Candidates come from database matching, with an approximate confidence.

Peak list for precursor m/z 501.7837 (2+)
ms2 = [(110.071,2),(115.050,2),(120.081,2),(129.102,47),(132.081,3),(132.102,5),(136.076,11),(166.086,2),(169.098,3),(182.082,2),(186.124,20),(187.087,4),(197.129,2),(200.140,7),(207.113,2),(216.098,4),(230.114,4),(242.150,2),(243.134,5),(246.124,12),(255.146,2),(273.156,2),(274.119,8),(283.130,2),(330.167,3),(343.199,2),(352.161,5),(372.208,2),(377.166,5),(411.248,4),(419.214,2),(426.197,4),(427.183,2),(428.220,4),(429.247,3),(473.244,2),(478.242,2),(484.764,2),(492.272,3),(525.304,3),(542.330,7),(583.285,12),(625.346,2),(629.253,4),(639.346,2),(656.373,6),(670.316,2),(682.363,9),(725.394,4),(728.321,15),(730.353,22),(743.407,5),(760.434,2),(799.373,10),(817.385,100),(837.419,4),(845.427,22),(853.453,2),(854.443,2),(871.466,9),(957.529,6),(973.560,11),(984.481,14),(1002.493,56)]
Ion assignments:
* 132.102 = y1
* 200.140 = b2
* 429.247 = b4
* 542.330 = b5
* 656.373 = b6
* 743.407 = b7
* 372.208 = b7 2+
* 871.466 = b8
* 242.150 = y2-H2O
* 243.134 = y2-NH3
* 330.167 = y3-NH3
* 525.304 = b5-NH3
* 639.346 = b6-NH3
* 725.394 = b7-H2O
* 853.453 = b8-H2O
* 854.443 = b8-NH3
Top candidate: AKTQINSQL (prob. 0.90)
PTMs: none | Molecular formula: C42H75N13O15 | Calculated monoisotopic mass: 1001.5506 Da | Precursor mass error: +2.3 ppm | Explained intensity: 13% | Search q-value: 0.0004 | Protein match: Laminin subunit gamma-2 (LAMC2, Q13753) | Position in protein: 1130-1138
Another precursor seems to contribute: GKSFSRSSF (2+), giving y1 166.086, b2 186.124, b3 273.156, y5 583.285, y6 730.353, y7 817.385, b8 837.419

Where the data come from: The biological source of the sample is Homo sapiens. Sample conditions: material: primary tumor tissue (colon); clinical group: colorectal adenocarcinoma; extract: HLA class I peptides (W6/32 immunoprecipitation). The peptides went into the measurement without being digested by a protease. The spectra were recorded on Orbitrap Ascend.